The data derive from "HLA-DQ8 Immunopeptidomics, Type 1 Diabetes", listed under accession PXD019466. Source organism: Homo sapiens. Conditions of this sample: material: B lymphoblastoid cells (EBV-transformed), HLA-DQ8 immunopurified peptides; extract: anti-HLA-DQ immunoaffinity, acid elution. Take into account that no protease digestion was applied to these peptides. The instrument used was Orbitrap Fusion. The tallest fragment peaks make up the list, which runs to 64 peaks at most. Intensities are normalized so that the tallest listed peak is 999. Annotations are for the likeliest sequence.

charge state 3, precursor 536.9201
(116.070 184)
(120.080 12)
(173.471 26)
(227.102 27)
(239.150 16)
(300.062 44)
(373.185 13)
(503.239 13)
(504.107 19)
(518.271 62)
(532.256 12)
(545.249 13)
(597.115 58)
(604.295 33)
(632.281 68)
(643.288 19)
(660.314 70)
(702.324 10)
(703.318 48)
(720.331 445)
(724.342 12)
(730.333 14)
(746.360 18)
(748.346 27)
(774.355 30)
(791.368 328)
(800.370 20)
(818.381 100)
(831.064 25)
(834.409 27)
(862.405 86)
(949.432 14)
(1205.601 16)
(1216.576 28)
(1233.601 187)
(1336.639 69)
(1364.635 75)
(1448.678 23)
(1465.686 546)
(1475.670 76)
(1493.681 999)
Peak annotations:
m/z 116.070: y1
m/z 532.256: y4
m/z 660.314: y5
m/z 818.381: y7
m/z 518.271: b4
m/z 720.331: b6
m/z 791.368: b7
m/z 862.405: b8
m/z 949.432: b9
m/z 1233.601: b11
m/z 1364.635: b12
m/z 1493.681: b13
m/z 227.102: y2-H2O
m/z 643.288: y5-NH3
m/z 800.370: y7-H2O
m/z 239.150: b2-NH3
m/z 120.080: b2-NH3^2+
m/z 702.324: b6-H2O
m/z 1216.576: b11-NH3
m/z 1475.670: b13-H2O
m/z 834.409: a8
m/z 1205.601: a11
m/z 1336.639: a12
m/z 1465.686: a13
m/z 503.239: internal-SQRM
m/z 545.249: internal-QRME
First choice: VRFDSDAASQRMEP 99%
Precursor error: +1.4 ppm | Explained intensity: 88% | Bond coverage: 9 of 13 | Organism: Homo sapiens | Neutral mass: 1607.738 Da | Order taken from the database: V1-D4, S5-D6